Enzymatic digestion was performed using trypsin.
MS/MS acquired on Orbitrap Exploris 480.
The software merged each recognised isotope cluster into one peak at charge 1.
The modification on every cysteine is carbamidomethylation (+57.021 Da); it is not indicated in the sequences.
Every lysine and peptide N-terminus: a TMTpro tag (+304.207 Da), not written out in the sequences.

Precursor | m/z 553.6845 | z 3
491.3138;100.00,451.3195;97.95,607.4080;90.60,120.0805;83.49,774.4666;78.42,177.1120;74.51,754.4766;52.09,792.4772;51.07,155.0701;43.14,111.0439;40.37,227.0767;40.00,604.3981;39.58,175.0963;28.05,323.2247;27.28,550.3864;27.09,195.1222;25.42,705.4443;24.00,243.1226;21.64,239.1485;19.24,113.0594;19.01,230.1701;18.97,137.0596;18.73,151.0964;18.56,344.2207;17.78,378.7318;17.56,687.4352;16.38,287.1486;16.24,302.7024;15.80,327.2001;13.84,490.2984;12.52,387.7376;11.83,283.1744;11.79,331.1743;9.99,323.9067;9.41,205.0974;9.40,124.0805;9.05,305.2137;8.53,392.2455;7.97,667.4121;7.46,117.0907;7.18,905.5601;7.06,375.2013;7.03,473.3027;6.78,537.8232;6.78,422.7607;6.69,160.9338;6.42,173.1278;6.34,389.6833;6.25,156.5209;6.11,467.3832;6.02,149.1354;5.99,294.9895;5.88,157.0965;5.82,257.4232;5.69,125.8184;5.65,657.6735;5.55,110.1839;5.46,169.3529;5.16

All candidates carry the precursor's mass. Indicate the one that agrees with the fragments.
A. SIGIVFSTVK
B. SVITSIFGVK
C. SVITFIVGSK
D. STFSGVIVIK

Answer: B, SVITSIFGVK. Match counts for b and y ions: 3 for A, 10 for B, 5 for C and 2 for D.

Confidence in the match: 0.99
Matched peaks: 451.3195 (y1 +K); 550.3864 (y2 +V); 607.4080 (y3 +G); 754.4766 (y4 +F); 392.2455 (b1 +S); 491.3138 (b2 +V); 604.3981 (b3 +I); 705.4443 (b4 +T); 792.4772 (b5 +S); 905.5601 (b6 +I); 473.3027 (b2-H2O); 687.4352 (b4-H2O); 774.4666 (b5-H2O); 157.0965 (GV internal); 205.0974 (FG internal); 120.0805 (immonium F); 305.2137 (cleaved tag)